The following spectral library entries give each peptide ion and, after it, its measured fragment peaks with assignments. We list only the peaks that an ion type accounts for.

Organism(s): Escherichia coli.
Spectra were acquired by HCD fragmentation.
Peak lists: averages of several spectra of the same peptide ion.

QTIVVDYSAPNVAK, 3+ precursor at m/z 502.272
129.103 (53.1%) [y(1)-18]
130.087 (15.8%) [y(1)-17]
136.076 (100.0%) [immonium Y]
147.113 (24.5%) [y(1)]
200.141 (21.6%) [y(2)-18]
201.124 (61.8%) [y(2)-17]
212.104 (32.8%) [b(2)-18]
213.087 (14.7%) [b(2)-17]
230.115 (9.5%) [b(2)]
264.661 (14.2%) [y(5)^2]
311.173 (21.7%) [int(PNV)]
325.187 (10.3%) [b(3)-18]
343.197 (11.6%) [b(3)]
442.269 (13.0%) [b(4)]
528.315 (49.1%) [y(5)]
599.354 (17.2%) [y(6)]
638.349 (12.8%) [y(12)^2]
656.359 (11.5%) [b(6)]
686.382 (21.3%) [y(7)]
Match probability: 0.99

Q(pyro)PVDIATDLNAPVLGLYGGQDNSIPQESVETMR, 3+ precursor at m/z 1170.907
280.166 (2.3%) [a(3)]
306.159 (2.0%) [y(2)]
355.161 (2.3%) [int(PQE)]
367.234 (1.4%) [int(PVLG)]
407.208 (5.1%) [y(3)]
423.188 (39.8%) [b(4)]
480.319 (1.5%) [int(PVLGL)]
508.277 (15.6%) [a(5)]
530.241 (1.4%) [y(9)-17^2]
536.270 (28.1%) [b(5)]
538.756 (11.6%) [y(9)^2]
607.309 (15.6%) [b(6)]
635.322 (2.5%) [y(5)]
643.386 (2.0%) [int(PVLGLY)]
690.347 (2.1%) [b(7)-18]
708.357 (4.9%) [b(7)]
722.353 (9.1%) [y(6)]
823.382 (2.6%) [b(8)]
851.393 (6.4%) [y(7)]
936.471 (2.5%) [b(9)]
979.449 (2.5%) [y(8)]
1032.494 (1.9%) [b(10)-18]
1058.495 (2.0%) [y(9)-18]
1059.485 (2.3%) [y(9)-17]
1076.504 (100.0%) [y(9)]
1103.537 (4.7%) [b(11)-18]
1121.548 (24.0%) [b(11)]
1186.588 (1.4%) [y(22)-18^2]
1189.590 (5.1%) [y(10)]
1195.591 (3.3%) [y(22)^2]
1276.621 (4.0%) [y(11)]
1279.625 (1.3%) [y(24)-17^2]
1299.657 (1.2%) [b(13)-18]
1390.665 (3.5%) [y(12)]
1505.690 (3.0%) [y(13)]
1690.783 (1.6%) [y(15)]
1747.796 (4.9%) [y(16)]
1910.864 (2.4%) [y(17)]
2080.980 (1.6%) [y(19)]
2081.956 (1.9%) [y(19) isotope]
Match probability: 0.99